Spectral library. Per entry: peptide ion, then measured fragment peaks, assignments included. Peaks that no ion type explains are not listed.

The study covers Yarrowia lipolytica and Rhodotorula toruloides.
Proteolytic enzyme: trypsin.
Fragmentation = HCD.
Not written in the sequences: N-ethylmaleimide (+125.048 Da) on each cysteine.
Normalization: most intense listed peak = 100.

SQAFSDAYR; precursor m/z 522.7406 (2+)
[120.080,6] "immonium F";
[136.074,10] "immonium Y";
[175.118,8] "y1";
[216.097,47] "b2";
[287.134,22] "b3";
[409.219,9] "y3";
[470.219,6] "y8-H2O²⁺";
[514.225,5] "p-NH3²⁺";
[611.278,29] "y5";
[758.345,45] "y6";
[829.383,100] "y7";
[940.412,9] "y8-NH3"
Estimated confidence: 98%